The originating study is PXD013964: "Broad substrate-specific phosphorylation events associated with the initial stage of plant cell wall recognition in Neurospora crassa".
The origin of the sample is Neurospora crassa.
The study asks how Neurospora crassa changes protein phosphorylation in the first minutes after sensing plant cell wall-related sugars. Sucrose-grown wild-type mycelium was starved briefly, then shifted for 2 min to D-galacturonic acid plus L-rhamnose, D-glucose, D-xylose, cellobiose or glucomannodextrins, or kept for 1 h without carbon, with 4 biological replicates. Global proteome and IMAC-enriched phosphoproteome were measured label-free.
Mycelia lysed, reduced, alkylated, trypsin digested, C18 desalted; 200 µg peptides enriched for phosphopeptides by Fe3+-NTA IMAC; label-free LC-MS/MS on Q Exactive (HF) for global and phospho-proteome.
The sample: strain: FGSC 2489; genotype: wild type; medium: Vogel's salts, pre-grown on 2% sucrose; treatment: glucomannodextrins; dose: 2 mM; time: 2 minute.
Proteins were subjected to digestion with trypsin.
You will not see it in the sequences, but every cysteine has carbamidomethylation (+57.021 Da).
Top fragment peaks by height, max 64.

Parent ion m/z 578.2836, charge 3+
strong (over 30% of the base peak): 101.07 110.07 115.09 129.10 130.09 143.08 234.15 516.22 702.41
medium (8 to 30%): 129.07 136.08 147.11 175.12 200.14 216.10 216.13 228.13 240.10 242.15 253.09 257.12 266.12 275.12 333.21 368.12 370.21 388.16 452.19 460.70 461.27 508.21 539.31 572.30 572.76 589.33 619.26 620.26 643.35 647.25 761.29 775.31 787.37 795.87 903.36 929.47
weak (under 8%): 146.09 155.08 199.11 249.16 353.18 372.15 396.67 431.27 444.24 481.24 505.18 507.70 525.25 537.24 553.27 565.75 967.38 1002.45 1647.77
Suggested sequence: AADDHHQQQLQQVSK
Match confidence: 0.99
Modifications: none; Elemental formula: C71H113N25O26; Error: +0.1 ppm; Intensity explained: 79%; Bond coverage: 10 of 14; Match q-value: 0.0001; Source protein: ELK domain-containing protein (NCU04826, Q7S6K9); Protein positions: 752-766; Taxon: Neurospora crassa; Residues the ladder does not order: D3-H6
Fragment matches: a2 at 115.09, y2 at 234.15, y1-H2O at 129.10, imm(Q) at 101.07, imm(H) at 110.07, b9^2 at 516.22, b2 at 143.08, y6 at 702.41, y1-NH3 at 130.09, b8^2 at 452.19, b3-H2O at 240.10, y1 at 147.11, internal QV-CO at 200.14, y2-H2O at 216.13, y5 at 589.33, y3 at 333.21, y4 at 461.27, internal QQL at 370.21, y13^2 at 795.87, internal DDH at 368.12, b10^2 at 572.76, internal HH at 275.12, internal QQ at 257.12, y5-NH3 at 572.30, internal DH at 253.09, internal QV at 228.13, b7^2 at 388.16, b6 at 647.25, internal HQ at 266.12, internal QL at 242.15, b7 at 775.31, y13-NH3^2 at 787.37, b8 at 903.36, a6 at 619.26, internal DDHH at 505.18, y4-NH3 at 444.24, b9-NH3^2 at 507.70